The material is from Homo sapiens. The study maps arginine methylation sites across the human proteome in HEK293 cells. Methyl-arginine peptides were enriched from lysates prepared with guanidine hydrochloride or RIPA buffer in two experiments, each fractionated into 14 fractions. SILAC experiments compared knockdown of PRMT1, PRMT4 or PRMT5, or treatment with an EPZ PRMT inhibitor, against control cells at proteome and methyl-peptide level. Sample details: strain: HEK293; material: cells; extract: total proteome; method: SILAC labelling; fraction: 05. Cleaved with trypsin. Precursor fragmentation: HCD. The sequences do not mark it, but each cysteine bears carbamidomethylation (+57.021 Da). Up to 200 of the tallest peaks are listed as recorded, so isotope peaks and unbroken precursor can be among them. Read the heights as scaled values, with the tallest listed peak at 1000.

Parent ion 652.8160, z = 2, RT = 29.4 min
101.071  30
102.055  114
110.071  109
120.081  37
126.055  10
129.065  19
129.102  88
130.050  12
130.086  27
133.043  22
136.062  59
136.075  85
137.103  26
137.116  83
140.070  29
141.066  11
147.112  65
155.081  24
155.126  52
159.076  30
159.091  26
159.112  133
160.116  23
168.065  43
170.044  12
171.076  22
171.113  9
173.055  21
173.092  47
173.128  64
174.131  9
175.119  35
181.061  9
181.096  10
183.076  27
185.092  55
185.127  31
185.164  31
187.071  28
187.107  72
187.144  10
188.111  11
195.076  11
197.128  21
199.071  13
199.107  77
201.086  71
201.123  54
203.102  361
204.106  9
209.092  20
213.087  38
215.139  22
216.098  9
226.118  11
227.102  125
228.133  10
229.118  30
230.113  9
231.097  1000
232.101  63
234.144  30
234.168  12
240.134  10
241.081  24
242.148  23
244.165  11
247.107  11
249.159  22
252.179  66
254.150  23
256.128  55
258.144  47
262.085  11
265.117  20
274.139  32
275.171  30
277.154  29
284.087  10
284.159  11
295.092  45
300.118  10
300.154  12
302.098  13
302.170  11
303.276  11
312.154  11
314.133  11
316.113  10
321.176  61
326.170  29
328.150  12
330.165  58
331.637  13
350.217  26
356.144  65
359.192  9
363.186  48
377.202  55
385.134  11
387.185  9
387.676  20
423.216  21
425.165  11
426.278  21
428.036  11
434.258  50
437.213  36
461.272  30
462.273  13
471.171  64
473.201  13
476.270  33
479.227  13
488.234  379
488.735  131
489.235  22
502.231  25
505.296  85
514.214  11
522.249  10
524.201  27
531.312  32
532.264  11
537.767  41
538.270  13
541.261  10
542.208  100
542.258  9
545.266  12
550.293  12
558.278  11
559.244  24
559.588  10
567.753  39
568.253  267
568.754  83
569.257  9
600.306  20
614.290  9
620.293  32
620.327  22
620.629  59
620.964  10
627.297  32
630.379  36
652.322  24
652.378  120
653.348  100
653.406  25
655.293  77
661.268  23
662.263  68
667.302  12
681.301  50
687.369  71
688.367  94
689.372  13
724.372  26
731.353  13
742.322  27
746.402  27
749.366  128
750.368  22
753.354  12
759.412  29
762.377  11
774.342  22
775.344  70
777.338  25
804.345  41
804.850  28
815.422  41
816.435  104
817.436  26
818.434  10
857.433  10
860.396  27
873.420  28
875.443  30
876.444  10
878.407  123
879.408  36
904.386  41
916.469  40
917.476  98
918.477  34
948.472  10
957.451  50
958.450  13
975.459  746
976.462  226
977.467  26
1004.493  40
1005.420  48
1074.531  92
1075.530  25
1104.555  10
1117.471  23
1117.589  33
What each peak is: 147.112 (y1 +K); 234.144 (y2 +S); 321.176 (y3 +S); 434.258 (y4 +L); 505.296 (y5 +A); 620.327 (y6 +D); 749.366 (y7 +E); 878.407 (y8 +E); 975.459 (y9 +P); 488.234 (y9^2); 1074.531 (y10 +V); 537.767 (y10^2); 231.097 (b2 +TE); 330.165 (b3 +V); 129.102 (y1-18); 130.086 (y1-17); 731.353 (y7-18); 860.396 (y8-18); 957.451 (y9-18); 479.227 (y9-18^2); 213.087 (b2-18); 312.154 (b3-18); 203.102 (a2); 302.170 (a3); 159.076 (internal DA-28); 173.128 (internal LS-28); 185.127 (internal AL); 187.071 (internal DA); 197.128 (internal VP); 199.107 (internal PE-28); 201.123 (internal LS); 209.092 (internal PE-18); 227.102 (internal PE); 229.118 (internal EV); 300.154 (internal DAL); 316.113 (internal EDA); 326.170 (internal EVP); 356.144 (internal PEE); 359.192 (internal ALSS); 387.185 (internal DALS); 471.171 (internal PEED); 542.208 (internal PEEDA); 655.293 (internal PEEDAL); 102.055 (E immonium); 174.131 (internal LS-28 iso1); 204.106 (a2 iso1); 232.101 (b2 iso1); 488.735 (y9^2 iso1); 489.235 (y9^2 iso2); 538.270 (y10^2 iso1); 750.368 (y7 iso1); 879.408 (y8 iso1); 958.450 (y9-18 iso1); 976.462 (y9 iso1); 977.467 (y9 iso2); 1075.530 (y10 iso1)
Proposed sequence: TEVPEEDALSSK (90%)
Mods: none; Formula: C54H89N13O24; Calculated monoisotopic mass: 1303.6143 Da; Error: +2.4 ppm; Share of listed intensity explained: 52%; Bonds covered: 10 of 11; Protein match: Tetratricopeptide repeat protein 14 (TTC14, Q96N46); Protein positions: 724-735; Organism: Homo sapiens; Observed mass: 1303.617 Da; Order taken from the database: T1-E2